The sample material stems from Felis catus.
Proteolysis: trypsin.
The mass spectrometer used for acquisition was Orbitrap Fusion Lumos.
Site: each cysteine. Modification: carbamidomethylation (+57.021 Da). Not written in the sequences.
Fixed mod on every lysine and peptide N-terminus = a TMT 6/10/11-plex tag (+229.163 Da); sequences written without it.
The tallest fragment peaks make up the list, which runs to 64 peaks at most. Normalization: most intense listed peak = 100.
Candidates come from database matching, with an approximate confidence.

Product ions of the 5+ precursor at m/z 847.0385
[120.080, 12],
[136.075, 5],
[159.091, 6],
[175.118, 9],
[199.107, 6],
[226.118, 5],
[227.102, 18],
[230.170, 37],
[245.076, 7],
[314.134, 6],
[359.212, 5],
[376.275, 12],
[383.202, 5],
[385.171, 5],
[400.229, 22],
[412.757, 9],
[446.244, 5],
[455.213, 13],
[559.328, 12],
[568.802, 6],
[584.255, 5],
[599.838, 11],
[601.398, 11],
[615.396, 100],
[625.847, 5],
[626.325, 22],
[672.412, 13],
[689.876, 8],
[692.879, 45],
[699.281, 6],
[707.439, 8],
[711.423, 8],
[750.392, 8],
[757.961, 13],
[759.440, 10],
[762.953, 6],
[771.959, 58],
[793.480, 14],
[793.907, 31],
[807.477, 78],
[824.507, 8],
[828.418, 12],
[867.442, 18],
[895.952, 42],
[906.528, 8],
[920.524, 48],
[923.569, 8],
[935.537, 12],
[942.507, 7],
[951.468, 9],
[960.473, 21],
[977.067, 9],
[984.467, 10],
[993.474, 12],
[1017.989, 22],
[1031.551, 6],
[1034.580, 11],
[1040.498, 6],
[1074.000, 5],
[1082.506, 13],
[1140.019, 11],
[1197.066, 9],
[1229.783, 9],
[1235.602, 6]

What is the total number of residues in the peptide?
31 residues.

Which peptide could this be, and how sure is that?
#1 ESLLSLKPSEAPELDEDEGFSDWSQKPEPQR	0.99

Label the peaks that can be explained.
120.080,Imm-F
159.091,Imm-W
175.118,y1+
199.107,int. PE-CO
226.118,int. PQ
227.102,int. PE
230.170,intact tag
245.076,int. DE
314.134,int. PSE
359.212,b1+
383.202,y3-NH3+
385.171,int. PSEA
400.229,y3+
446.244,b2+
455.213,int. PELD
559.328,b3+
584.255,int. PELDE
599.838,y8++
615.396,b7++
626.325,y5+
672.412,b4+
692.879,y9++
699.281,int. PELDED
707.439,b9++
750.392,y10++
759.440,b5+
762.953,b10-H2O++
771.959,b10++
793.907,y11++
807.477,b11++
867.442,y12++
895.952,y13++
920.524,b13++
951.468,y14-H2O++
960.473,y14++
977.067,b14++
1017.989,y15++
1034.580,b15++
1074.000,y16-NH3++
1082.506,y16++
1140.019,y17++
1229.783,b7+

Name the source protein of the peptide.
Lymphocyte specific protein 1 (LSP1, A0ABI7W3R6), residues 60 to 90.

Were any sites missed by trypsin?
Count: 0.